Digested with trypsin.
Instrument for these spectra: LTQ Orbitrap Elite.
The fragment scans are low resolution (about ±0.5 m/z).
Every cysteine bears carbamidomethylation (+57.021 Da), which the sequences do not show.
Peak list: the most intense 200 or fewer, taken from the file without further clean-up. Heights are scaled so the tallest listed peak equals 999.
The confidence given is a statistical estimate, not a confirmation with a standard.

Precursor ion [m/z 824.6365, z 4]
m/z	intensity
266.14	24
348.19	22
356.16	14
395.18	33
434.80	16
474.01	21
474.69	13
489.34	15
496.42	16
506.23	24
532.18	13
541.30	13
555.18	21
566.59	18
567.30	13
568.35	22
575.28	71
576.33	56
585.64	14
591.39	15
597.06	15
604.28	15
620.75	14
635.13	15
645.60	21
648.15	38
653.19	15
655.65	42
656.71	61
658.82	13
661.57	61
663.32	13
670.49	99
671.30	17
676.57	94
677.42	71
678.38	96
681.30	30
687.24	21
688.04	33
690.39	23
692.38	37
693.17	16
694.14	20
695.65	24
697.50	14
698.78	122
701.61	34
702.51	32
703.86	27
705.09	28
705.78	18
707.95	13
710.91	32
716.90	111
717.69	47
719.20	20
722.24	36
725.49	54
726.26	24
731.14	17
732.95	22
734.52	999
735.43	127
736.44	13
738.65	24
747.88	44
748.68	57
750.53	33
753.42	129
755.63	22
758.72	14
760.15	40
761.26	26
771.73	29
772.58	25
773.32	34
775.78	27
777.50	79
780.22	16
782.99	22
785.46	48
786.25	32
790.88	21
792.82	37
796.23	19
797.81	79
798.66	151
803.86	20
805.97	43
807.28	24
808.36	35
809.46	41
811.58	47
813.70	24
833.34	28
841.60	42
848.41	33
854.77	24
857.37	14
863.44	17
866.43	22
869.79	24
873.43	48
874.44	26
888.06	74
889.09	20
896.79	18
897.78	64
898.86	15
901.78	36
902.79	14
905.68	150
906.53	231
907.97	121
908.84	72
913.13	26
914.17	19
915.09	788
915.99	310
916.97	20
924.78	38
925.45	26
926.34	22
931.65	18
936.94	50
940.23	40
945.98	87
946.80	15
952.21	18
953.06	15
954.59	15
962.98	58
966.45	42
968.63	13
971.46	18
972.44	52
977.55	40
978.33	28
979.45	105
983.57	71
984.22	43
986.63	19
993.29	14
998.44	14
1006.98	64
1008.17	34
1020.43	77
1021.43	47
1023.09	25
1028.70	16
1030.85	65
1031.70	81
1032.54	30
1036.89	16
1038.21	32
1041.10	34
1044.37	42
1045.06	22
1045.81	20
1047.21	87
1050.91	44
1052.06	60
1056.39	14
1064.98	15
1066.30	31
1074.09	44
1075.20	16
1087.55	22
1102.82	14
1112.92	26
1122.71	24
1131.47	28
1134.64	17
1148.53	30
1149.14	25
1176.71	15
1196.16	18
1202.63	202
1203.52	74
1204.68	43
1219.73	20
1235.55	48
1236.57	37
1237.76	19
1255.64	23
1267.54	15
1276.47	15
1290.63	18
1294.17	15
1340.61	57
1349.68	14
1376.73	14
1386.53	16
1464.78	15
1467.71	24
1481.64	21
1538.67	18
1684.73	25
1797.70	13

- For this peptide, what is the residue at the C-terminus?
  K = lysine.

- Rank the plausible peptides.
    TGGASDLRDVTEHKPSASNHSQDQSDNLSNK	99%

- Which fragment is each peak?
  348.19 is y3; 670.49 is b13(2+); 690.39 is y6; 698.78 is y19(3+); 716.90 is b21(3+); 734.52 is b14(2+); 777.50 is y7; 873.43 is b9; 874.44 is b9 M+1; 905.68 is b18(2+) or y8; 907.97 is b26(3+); 915.09 is y17(2+); 945.98 is b27(3+); 972.44 is b10; 979.45 is y18(2+); 1020.43 is y9; 1021.43 is y9 M+1; 1148.53 is y10; 1202.63 is b12; 1203.52 is b12 M+1; 1235.55 is y11; 1236.57 is y11 M+1; 1467.71 is b14